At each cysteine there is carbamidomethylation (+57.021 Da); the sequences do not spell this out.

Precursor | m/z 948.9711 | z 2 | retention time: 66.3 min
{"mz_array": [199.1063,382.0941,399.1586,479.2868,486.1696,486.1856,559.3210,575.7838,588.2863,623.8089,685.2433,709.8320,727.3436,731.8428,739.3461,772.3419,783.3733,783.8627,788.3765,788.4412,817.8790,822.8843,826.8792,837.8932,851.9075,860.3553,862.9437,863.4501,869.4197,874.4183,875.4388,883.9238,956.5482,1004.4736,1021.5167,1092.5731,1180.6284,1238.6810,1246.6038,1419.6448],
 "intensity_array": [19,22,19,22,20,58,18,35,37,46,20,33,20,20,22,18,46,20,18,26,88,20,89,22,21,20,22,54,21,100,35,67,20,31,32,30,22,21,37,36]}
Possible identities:
1. GDPESPRPPALDDAFSIL (0.80)
Peak identities:
399.1586,b4
479.2868,y4
486.1856,b5
709.8320,b14++
739.3461,b7
783.3733,b15++
817.8790,b16-H2O++
826.8792,b16++
862.9437,y16++
874.4183,b17-H2O++
875.4388,y8-H2O
1004.4736,b10

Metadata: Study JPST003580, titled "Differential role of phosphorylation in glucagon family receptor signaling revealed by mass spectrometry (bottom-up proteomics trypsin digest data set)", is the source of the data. Source organism: Homo sapiens. Sample conditions: strain: FreeStyle 293-F; material: cells; treatment: vehicle (DMSO); time: 10 min. Proteolysis: trypsin.